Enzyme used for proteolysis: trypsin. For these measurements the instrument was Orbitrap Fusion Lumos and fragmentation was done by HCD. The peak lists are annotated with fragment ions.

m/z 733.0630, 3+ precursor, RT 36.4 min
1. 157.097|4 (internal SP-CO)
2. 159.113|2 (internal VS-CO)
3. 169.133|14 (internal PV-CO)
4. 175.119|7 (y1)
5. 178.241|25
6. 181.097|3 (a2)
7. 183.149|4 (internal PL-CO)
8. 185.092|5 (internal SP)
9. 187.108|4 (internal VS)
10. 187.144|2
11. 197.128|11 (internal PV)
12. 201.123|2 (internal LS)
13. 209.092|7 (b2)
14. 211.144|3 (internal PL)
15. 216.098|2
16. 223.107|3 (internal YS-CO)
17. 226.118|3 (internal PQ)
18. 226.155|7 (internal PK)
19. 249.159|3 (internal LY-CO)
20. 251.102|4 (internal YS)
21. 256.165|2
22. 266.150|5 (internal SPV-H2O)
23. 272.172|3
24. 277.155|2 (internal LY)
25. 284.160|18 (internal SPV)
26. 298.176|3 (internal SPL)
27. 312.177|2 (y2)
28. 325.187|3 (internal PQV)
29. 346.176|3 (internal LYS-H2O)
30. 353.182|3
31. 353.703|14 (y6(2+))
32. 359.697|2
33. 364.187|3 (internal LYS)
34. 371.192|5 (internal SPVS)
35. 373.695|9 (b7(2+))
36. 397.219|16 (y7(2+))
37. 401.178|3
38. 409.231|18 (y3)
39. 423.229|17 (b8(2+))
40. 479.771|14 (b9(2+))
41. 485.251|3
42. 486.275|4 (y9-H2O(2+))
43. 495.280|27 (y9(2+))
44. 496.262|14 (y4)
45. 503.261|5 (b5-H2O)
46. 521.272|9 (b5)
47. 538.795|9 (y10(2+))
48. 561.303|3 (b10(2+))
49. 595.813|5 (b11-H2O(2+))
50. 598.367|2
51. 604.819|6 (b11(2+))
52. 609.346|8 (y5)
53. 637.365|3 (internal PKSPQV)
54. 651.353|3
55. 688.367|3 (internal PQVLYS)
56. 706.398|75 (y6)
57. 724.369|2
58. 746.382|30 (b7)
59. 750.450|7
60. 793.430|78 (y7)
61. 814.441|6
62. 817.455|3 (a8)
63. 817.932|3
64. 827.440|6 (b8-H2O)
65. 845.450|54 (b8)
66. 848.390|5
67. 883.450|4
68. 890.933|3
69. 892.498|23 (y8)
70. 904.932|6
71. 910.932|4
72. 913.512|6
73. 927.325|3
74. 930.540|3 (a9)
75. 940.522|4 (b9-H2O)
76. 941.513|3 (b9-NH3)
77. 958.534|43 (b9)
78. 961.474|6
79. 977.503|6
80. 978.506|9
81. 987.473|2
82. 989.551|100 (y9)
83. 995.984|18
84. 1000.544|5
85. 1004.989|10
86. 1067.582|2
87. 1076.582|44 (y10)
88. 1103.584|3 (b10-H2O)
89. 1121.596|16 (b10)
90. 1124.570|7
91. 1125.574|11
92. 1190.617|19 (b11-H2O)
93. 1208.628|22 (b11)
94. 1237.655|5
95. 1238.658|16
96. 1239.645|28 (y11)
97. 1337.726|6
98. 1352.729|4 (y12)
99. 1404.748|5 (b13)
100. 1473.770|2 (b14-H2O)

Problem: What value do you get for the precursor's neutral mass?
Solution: Taking the proton mass 1.00728 off the m/z and then multiplying by 3 gives 2196.167 Da.

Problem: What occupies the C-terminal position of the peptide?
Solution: R, arginine.

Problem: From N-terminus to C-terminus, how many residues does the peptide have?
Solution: 20 residues long.

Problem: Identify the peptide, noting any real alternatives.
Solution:
1. [Gln->pyro-Glu]-QPPKSPQVLYSPVSPLSPHR, 99%

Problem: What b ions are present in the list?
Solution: b2, b5, b7, b8, b9, b10, b11 and b13.